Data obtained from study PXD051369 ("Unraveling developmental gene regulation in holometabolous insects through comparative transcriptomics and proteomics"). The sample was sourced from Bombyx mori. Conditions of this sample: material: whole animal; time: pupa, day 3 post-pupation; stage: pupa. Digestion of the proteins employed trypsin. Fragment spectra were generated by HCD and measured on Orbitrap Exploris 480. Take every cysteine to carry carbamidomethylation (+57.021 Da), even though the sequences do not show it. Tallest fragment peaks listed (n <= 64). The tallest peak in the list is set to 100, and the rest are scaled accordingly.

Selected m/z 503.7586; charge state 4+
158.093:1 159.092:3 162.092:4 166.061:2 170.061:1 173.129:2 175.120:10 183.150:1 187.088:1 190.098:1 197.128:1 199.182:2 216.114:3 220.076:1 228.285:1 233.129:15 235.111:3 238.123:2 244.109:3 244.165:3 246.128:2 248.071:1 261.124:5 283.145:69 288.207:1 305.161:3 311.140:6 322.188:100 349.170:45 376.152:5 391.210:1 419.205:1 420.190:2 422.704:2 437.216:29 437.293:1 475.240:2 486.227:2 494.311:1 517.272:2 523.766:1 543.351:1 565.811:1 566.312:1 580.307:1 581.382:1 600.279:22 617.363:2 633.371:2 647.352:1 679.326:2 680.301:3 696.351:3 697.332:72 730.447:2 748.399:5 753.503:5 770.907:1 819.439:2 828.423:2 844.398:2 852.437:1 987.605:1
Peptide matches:
* LGWDAEEKESHLDTLLR, 90%
Formula: C88H138N24O30
Monoisotopic mass: 2011.0011 Da
Share of listed intensity explained: 5%
Bonds covered: 6 of 16
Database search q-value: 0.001
Protein match: Aminopeptidase (101743240, I3VR81)
Order not fixed by the main ion series: L1-W3, A5-H11, D13-L15
Peak annotations:
* 158.093 = y1-NH3
* 159.092 = Imm-W
* 175.120 = y1
* 288.207 = y2
* 617.363 = y5
* 730.447 = y6
* 770.907 = y13++
* 828.423 = y14++